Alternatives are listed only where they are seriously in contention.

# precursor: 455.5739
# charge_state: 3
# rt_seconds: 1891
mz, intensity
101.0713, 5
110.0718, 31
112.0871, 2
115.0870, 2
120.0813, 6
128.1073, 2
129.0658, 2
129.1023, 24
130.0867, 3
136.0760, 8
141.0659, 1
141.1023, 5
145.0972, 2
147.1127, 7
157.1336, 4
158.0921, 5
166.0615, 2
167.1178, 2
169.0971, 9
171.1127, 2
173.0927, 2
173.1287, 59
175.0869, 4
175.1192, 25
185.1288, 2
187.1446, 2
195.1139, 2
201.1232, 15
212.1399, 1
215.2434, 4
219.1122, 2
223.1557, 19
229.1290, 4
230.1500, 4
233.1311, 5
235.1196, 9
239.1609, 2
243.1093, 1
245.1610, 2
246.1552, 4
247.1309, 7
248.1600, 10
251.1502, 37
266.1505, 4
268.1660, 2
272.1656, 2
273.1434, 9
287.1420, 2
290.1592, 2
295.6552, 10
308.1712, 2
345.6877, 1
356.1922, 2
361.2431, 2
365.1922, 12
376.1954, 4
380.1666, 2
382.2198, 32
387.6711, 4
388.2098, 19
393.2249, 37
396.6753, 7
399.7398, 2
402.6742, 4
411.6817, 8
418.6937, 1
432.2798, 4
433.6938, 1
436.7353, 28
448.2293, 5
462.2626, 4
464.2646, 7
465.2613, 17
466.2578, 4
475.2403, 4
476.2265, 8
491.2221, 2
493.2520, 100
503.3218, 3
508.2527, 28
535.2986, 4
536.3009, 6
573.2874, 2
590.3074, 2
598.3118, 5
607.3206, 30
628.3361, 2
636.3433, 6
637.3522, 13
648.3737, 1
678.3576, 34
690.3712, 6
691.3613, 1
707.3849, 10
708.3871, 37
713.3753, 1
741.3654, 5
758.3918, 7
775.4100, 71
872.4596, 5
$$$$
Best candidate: HLGGQPPAVDFAR
Confidence in the match: high, 99%
Mass error: +0.1 ppm
Share of listed intensity explained: 60%
Backbone bonds with an ion: 11 of 12
Organism: Frankia alni
Fragment ions:
b5 493.25
y7 775.41
y3 393.22
b2 251.15
y6 678.36
immonium H 110.07
y5 607.32
y4 508.25
y8++ 436.74
y1 175.12
a2 223.16
y7++ 388.21
b4 365.19
b6++ 295.66
PA internal 169.10
b5-NH3 476.23
b8 758.39
b5++ 247.13
immonium F 120.08
y8 872.46
y1-NH3 158.09
immonium Q 101.07
PA-CO internal 141.10
b8-NH3 741.37
y2 246.16
b5-H2O 475.24
y3-NH3 376.20
y2-NH3 229.13
PPA internal 266.15
b3-H2O 290.16
immonium R-NH3 112.09
b3 308.17
PP internal 195.11
y4-NH3 491.22
b6 590.31
FA internal 219.11
LGGQ internal 356.19
b6-NH3++ 287.14
PP-CO internal 167.12
PAV internal 268.17
LG internal 171.11
GGQ internal 243.11
Further peaks fit a co-eluting peptide: SIATAAAFR (2+), giving b2 201.12, y4 464.26, y5 535.30, y6 636.34, y7 707.38

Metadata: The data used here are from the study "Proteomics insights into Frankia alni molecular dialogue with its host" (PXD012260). The sample was sourced from Frankia alni ACN14a. Sample details: strain: ACN14a. The digesting enzyme was trypsin. Measurements were performed with Q Exactive as the instrument.